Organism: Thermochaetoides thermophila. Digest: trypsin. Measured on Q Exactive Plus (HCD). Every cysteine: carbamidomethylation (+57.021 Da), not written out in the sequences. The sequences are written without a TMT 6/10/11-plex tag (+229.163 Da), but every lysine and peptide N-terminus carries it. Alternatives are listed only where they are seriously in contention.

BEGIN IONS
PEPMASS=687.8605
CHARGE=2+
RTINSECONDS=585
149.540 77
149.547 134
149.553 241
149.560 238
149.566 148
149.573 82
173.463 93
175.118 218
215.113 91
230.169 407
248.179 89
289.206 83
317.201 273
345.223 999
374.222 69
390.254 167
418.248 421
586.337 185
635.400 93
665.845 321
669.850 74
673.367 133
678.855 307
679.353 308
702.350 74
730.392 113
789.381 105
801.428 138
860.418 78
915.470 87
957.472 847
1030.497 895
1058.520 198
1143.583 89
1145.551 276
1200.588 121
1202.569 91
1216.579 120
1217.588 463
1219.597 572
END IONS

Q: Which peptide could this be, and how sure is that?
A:
1. STPASGANDLGR: 0.99

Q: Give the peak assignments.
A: 175.12 y(1)+ | 215.11 y(2)-NH3+ | 230.17 cleaved tag | 289.21 a(1)+ | 317.20 b(1)+ | 345.22 y(3)+ | 390.25 a(2)+ | 418.25 b(2)+ | 586.34 b(4)+ | 673.37 b(5)+ | 678.86 parent-H2O++ | 679.35 parent-NH3++ | 702.35 y(7)+ | 730.39 b(6)+ | 789.38 y(8)+ | 801.43 b(7)+ | 860.42 y(9)+ | 915.47 b(8)+ | 957.47 y(10)+ | 1030.50 b(9)+ | 1058.52 y(11)+ | 1143.58 b(10)+